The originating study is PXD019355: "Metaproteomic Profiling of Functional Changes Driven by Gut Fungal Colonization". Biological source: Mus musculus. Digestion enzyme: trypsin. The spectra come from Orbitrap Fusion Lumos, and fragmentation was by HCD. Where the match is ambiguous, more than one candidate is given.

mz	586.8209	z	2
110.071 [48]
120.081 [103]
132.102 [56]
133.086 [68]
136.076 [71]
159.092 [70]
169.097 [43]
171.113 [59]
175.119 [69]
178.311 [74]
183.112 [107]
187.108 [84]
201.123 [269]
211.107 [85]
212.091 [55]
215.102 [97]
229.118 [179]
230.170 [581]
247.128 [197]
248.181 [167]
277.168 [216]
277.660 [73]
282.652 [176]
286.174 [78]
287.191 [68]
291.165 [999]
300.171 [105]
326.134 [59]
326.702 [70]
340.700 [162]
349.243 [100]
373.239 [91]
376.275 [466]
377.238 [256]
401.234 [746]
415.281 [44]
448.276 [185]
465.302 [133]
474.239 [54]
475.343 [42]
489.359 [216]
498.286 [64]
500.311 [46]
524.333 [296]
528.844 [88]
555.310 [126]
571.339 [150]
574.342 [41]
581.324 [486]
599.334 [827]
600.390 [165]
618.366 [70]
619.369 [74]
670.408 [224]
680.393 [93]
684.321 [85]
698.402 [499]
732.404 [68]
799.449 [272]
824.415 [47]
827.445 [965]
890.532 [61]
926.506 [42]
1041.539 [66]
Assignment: [TMT6plex]-GNPTVEVDL (prob. 99%)
Mods: a TMT 6/10/11-plex tag on the N-terminus
Chemical formula: C48[13C]4H86N11[15N]O18
Calculated monoisotopic mass: 1171.6288 Da
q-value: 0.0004
Ion assignments: 827.445 -> b6 | 599.334 -> b4 | 401.234 -> b2 | 230.170 -> whole tag | 698.402 -> b5 | 581.324 -> b4-18 | 799.449 -> a6 | 670.408 -> a5 | 247.128 -> y2 | 229.118 -> y2-18 | 571.339 -> a4 | 680.393 -> b5-18 | 373.239 -> a2 | 287.191 -> b1 | 1041.539 -> b8 | 498.286 -> b3 | 132.102 -> y1 | 926.506 -> b7